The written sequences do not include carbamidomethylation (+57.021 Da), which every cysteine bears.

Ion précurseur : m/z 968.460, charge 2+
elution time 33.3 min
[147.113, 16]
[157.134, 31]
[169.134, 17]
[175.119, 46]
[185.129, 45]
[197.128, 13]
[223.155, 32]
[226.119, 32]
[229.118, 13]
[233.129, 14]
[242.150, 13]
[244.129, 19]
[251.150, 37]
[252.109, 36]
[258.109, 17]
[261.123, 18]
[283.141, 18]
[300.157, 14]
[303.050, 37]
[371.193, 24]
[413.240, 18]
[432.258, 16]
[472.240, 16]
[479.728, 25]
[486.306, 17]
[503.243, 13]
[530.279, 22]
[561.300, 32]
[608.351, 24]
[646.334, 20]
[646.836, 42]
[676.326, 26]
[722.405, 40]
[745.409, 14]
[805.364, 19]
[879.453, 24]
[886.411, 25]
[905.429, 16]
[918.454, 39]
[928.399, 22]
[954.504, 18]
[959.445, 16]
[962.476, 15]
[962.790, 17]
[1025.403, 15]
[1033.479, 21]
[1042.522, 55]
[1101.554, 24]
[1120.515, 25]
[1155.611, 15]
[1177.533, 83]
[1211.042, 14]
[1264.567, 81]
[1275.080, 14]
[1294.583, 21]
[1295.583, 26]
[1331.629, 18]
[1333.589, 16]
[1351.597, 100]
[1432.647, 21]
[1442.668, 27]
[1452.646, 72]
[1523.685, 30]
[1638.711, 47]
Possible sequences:
  ALIDATSSGSDLEDESGIR, 0.99
Mods: none | Chemical formula: C78H130N22O35 | Theoretical neutral mass: 1934.9069 Da | Matched intensity: 44% | Cleavages seen: 15 of 18 | Neutral mass: 1934.905 Da
Peak labels: a(2) 157.134, y(1) 175.119, b(2) 185.129, int(ID) 229.118, int(IDA) 300.157, b(4) 413.240, y(4) 432.258, y(5) 561.300, y(6) 676.326, y(7) 805.364, y(8) 918.454, y(9) 1033.479, y(10) 1120.515, y(11) 1177.533, y(12) 1264.567, y(13)-H2O 1333.589, y(13) 1351.597, y(14) 1452.646, y(15) 1523.685, y(16) 1638.711

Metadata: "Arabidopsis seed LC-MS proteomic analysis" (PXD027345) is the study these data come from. Sample origin: Arabidopsis thaliana. Recorded for this sample: strain: Columbia-0; material: germinating seeds; genotype: wild type; extract: total protein, chloroform/methanol precipitation, tryptic digest. The digest was prepared with trypsin. The spectra come from Q Exactive HF, and fragmentation was by HCD.